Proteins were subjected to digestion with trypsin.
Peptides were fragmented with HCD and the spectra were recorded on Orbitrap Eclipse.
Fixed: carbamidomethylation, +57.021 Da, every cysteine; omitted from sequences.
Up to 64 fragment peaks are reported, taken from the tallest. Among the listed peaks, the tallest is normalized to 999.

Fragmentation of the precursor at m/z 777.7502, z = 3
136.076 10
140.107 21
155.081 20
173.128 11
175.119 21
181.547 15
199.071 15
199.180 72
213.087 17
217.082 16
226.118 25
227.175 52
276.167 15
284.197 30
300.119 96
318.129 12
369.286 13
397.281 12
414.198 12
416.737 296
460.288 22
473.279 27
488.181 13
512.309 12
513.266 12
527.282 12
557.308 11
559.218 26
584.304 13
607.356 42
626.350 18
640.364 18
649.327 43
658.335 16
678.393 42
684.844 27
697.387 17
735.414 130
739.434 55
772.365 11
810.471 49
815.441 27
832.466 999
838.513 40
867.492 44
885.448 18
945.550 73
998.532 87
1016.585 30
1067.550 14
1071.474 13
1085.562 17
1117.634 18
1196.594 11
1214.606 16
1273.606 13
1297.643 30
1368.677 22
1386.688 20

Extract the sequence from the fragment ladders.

Precursor at m/z 777.7502 and 3+, hence neutral mass 2330.229 Da.

For the y series, read from the C-terminus and start from water plus a proton (19.018):
y1 175.119: +156.101 = R
y2 276.167: +101.048 = T
y 460.288: +184.121 = maybe A + L/I; order not shown
y 607.356: +147.068 = F
y 678.393: +71.037 = A
y 735.414: +57.021 = G
y 832.466: +97.052 = P
y 945.550: +113.084 = L/I
y 1016.585: +71.035 = A
y 1117.634: +101.049 = T
Going from the last y ion to the whole peptide (MH+): 1213.60 = an open gap

Reading the b ions from the N-terminus, with a proton (1.007) as the start:
b2 227.175: +226.168 = maybe L/I + L/I
b3 284.197: +57.022 = G
b4 397.281: +113.084 = L/I
b5 512.309: +115.028 = D
b6 640.364: +128.055 = Q
b7 739.434: +99.070 = V
b8 810.471: +71.037 = A
b9 867.492: +57.021 = G
b10 998.532: +131.040 = M
b11 1085.562: +87.030 = S
b12 1214.606: +129.044 = E
b14 1386.688: +172.082 = maybe A + T; order not shown

These singly charged ions give only part of the sequence: [gap 226.168]GLDQVAGMSETALPGAF[gap 184.121]TR. Any L could be I.

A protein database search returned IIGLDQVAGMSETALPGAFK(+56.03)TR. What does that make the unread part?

226.168 Da is II, whose residues add up to 226.168.
184.121 Da is K(+56.03), whose residues add up to 184.121.
Whole peptide: calculated 2330.230 Da, measured 2330.229.

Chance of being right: 0.90
Fragment assignments: 155.081 = internal-PG, 175.119 = y1, 199.071 = internal-SE-H2O, 199.180 = a2, 217.082 = internal-SE, 226.118 = internal-PGA, 227.175 = b2, 276.167 = y2, 284.197 = b3, 300.119 = internal-SET-H2O, 318.129 = internal-SET, 369.286 = a4, 397.281 = b4, 414.198 = internal-GLDQ, 416.737 = y7^2, 460.288 = y3, 473.279 = y8^2, 512.309 = b5, 557.308 = internal-PGAFK(+56.03), 607.356 = y4, 640.364 = b6, 678.393 = y5, 735.414 = y6, 739.434 = b7, 810.471 = b8, 815.441 = y7-NH3, 832.466 = y7, 867.492 = b9, 945.550 = y8, 998.532 = b10, 1016.585 = y9, 1067.550 = b11-H2O, 1085.562 = b11, 1117.634 = y10, 1196.594 = b12-H2O, 1214.606 = b12, 1297.643 = b13-H2O, 1368.677 = b14-H2O, 1386.688 = b14